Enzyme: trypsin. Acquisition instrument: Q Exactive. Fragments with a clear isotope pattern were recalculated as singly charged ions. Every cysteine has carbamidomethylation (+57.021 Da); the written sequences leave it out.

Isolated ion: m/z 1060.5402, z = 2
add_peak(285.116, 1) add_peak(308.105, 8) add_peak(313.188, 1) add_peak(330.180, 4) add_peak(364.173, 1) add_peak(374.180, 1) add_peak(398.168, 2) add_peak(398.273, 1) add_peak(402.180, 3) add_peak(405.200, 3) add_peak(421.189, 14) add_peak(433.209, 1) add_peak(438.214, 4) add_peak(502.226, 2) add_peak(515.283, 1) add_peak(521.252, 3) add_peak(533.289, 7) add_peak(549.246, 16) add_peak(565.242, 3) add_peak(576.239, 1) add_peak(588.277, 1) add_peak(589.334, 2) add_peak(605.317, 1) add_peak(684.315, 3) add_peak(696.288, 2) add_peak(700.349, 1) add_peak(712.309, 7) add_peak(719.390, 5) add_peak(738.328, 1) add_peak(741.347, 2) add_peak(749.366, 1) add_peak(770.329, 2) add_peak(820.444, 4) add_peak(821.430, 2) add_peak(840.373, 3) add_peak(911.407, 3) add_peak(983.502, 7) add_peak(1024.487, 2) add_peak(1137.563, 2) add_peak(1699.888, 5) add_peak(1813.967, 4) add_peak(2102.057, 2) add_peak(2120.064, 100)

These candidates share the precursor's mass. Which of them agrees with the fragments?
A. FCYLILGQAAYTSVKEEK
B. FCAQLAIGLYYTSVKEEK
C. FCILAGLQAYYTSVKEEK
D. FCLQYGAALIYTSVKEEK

D

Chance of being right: 99%
Fragment assignments: 405.200: y3, 533.289: y4, 719.390: y6, 820.444: y7, 983.502: y8, 1699.888: y15, 308.105: b2, 421.189: b3, 549.246: b4, 712.309: b5, 840.373: b7, 911.407: b8, 1024.487: b9, 1137.563: b10, 515.283: y4-H2O, 521.252: a4, 684.315: a5, 2120.064: p, 313.188: GAAL internal, 402.180: CLQ internal, 565.242: CLQY internal